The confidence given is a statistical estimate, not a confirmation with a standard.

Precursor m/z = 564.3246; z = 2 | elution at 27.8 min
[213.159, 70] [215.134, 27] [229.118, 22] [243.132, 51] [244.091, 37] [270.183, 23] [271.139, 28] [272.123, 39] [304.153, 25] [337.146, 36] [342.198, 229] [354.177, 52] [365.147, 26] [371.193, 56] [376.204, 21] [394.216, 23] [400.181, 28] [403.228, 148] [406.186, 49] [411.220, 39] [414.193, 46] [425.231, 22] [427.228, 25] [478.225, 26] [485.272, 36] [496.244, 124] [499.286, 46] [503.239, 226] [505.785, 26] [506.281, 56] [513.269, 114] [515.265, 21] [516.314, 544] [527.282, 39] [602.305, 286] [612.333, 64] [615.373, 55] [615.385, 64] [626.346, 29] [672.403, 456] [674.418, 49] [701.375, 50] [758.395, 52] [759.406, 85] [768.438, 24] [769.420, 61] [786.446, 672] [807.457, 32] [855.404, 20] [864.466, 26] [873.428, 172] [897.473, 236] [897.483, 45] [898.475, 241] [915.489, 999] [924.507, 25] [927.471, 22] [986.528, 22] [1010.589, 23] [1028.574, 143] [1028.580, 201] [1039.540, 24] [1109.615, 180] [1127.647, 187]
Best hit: VLENGVLVER (99%)
Modified residues: none
Calculated mass: 1126.6346 Da
Matched intensity: 66%
Backbone bonds with an ion: 7 of 9
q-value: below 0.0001
Source protein: Phosphoribosyl-AMP cyclohydrolase (hisI, B8GZS0)
Location: 122-131
Organism: Caulobacter vibrioides
Neutral mass: 1126.635 Da
Order taken from the database: V8-R10
Fragment matches: 213.159 -> b2; 229.118 -> int VE; 243.132 -> int LE; 244.091 -> int EN; 270.183 -> int GVL; 271.139 -> int NGV; 342.198 -> b3; 400.181 -> int ENGV; 403.228 -> y3; 485.272 -> a5; 496.244 -> b5-NH3; 499.286 -> y4-NH3; 505.785 -> y9-H2O 2+; 506.281 -> y9-NH3 2+; 513.269 -> b5; 516.314 -> y4; 612.333 -> b6; 615.385 -> y5; 672.403 -> y6; 768.438 -> y7-H2O; 769.420 -> y7-NH3; 786.446 -> y7; 807.457 -> b8-NH3; 897.483 -> y8-H2O; 898.475 -> y8-NH3; 915.489 -> y8; 1028.574 -> y9; 1127.647 -> parent
Probably mixed in: AALDGVVPAC[Carbamidomethyl]R, charge 2, m/z 564.80; its peaks: 371.193 -> b4; 406.186 -> y3; 503.239 -> y4; 527.282 -> b6; 602.305 -> y5; 626.346 -> b7; 701.375 -> y6; 758.395 -> y7; 873.428 -> y8

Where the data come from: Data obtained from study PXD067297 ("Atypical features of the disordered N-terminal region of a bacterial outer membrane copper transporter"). The sample derives from Caulobacter vibrioides NA1000. Experimental condition: strain: NA1000; medium: PYE. Digest: trypsin. Instrument used: timsTOF Pro.